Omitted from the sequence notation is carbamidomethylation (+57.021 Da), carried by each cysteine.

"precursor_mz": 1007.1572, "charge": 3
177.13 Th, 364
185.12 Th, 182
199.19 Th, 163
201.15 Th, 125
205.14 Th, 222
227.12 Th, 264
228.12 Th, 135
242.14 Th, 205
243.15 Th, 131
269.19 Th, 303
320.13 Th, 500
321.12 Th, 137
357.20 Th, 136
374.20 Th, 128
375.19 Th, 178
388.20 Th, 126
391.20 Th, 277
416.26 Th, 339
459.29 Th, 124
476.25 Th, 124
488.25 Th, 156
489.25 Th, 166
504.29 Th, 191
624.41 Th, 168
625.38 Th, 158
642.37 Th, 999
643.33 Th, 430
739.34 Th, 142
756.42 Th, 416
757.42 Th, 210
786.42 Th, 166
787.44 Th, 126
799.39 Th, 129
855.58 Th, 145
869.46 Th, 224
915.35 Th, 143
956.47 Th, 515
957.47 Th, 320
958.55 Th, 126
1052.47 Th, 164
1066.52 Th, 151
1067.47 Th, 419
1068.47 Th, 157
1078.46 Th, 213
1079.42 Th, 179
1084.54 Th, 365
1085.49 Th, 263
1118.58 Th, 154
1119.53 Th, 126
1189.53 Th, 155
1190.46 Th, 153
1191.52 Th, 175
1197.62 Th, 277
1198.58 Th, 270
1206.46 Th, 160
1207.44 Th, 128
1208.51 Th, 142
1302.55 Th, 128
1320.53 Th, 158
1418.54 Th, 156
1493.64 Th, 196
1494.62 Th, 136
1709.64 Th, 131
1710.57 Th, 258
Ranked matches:
1) GFDALQYQEHLDYEIIQSLNPEFNK[+8.0142]: 0.99
Calculated mass: 3018.4491 Da | Backbone bonds with an ion: 15 of 24 | Protein match: RNA cytidine acetyltransferase (NAT10, Q9H0A0) | Residues: 329-353 | Neutral mass: 3018.450 Da | Residues whose order the peaks leave open: G1-F2, Q6-E9, L11-E14, P21-E22, N24-K25
Matched peaks: 642.37 is y5; 956.47 is y8; 320.13 is b3; 643.33 is y5 M+1; 756.42 is y6; 1084.54 is y9; 177.13 is a2; 416.26 is y3; 957.47 is y8 M+1; 269.19 is y2; 391.20 is b4; 1197.62 is y10; 1085.49 is y9 M+1; 869.46 is y7; 205.14 is b2; 757.42 is y6 M+1; 504.29 is b5; 624.41 is y5-H2O; 1052.47 is b9; 1189.53 is b10; 1066.52 is y9-H2O; 855.58 is b14++; 739.34 is y6-NH3; 1709.64 is b14; 1302.55 is b11 or b22++; 476.25 is a5

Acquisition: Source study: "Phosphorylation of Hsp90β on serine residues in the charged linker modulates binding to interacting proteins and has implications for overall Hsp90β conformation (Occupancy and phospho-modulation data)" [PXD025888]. The sample derives from Homo sapiens. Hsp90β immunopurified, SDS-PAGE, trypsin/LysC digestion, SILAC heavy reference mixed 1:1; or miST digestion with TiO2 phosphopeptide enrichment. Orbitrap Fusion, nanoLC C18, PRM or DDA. Acquisition was done on Orbitrap Fusion. MS2 resolution: low (0.5 m/z tolerance).